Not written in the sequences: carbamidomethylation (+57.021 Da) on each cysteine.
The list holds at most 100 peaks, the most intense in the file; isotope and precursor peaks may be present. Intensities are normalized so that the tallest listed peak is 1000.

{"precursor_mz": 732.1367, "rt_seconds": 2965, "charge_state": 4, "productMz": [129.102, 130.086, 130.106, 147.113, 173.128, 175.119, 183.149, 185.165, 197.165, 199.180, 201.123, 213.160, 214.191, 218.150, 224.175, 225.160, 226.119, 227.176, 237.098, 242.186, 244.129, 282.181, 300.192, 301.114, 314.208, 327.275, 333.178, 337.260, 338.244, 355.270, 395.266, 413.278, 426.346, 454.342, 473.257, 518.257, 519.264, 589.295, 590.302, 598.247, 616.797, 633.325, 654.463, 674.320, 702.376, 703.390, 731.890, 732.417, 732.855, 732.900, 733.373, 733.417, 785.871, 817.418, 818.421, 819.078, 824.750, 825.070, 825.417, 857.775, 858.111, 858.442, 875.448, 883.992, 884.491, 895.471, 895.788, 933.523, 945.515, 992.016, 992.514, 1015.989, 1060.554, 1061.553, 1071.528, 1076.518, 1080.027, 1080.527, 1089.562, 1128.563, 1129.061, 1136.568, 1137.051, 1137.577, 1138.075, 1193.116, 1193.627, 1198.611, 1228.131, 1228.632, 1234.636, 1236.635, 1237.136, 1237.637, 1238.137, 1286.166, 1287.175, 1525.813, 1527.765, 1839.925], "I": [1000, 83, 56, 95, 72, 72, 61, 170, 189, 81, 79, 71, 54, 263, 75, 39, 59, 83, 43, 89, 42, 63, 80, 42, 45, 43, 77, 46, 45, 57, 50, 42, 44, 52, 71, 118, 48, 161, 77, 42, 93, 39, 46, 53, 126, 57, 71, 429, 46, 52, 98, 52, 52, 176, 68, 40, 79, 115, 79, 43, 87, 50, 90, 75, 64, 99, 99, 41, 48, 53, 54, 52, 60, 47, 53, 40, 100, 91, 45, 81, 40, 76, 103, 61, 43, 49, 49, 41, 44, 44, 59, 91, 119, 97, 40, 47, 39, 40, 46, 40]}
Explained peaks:
* 147.11 = y1
* 218.15 = y2
* 333.18 = y3
* 518.26 = y5
* 589.30 = y6
* 702.38 = y7
* 817.42 = y8
* 945.52 = y9
* 473.26 = y9^2
* 1060.55 = y10
* 1015.99 = y19^2
* 1080.03 = y20^2
* 1136.57 = y21^2
* 1193.12 = y22^2
* 824.75 = y23^3
* 1286.17 = y24^2
* 857.78 = y24^3
* 895.47 = y25^3
* 242.19 = b2
* 355.27 = b3
* 454.34 = b4
* 654.46 = b6
* 883.99 = b16^2
* 933.52 = b17^2
* 129.10 = y1-H2O
* 130.09 = y1-NH3
* 201.12 = y2-NH3
* 224.18 = b2-H2O
* 225.16 = b2-NH3
* 337.26 = b3-H2O
* 338.24 = b3-NH3
* 875.45 = b16-NH3^2
* 214.19 = a2
* 327.28 = a3
* 426.35 = a4
* 282.18 = internal LVS-H2O
* 300.19 = internal LVS
* 301.11 = internal NEG
* 314.21 = internal SLL
* 413.28 = internal ILVS
* 130.11 = y1-H2O 13C
* 519.26 = y5 13C
* 590.30 = y6 13C
* 818.42 = y8 13C
* 858.11 = y24^3 13C
* 858.44 = y24^3 13C2
* 884.49 = b16^2 13C
* 1061.55 = y10 13C
* 1080.53 = y20^2 13C
* 1193.63 = y22^2 13C
Interpretation: KILVSLLQANRNEGDDVDKDLAGQDAK
Confidence: secure, 99%
Could also be: none
Elemental formula: C123H209N37O45 | Theoretical neutral mass: 2924.5203 Da | Precursor mass error: -0.9 ppm | Share of listed intensity explained: 56% | Protein: Annexin A13 (ANXA13, P27216) | Position in protein: 150-176 | Measured neutral mass: 2924.518 Da

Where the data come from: This sample is of Homo sapiens origin. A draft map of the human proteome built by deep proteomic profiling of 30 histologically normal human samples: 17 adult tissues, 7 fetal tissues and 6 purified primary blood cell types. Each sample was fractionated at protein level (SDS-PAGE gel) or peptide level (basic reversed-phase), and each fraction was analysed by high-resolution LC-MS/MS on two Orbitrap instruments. Recorded for this sample: clinical group: histologically normal; time: fetal; material: gut; extract: basic reversed-phase peptide fractionation; method: basic reversed-phase fractionation, LTQ Orbitrap Elite; fraction: 13. Peptides were generated by digestion with trypsin. Fragmentation was carried out by HCD.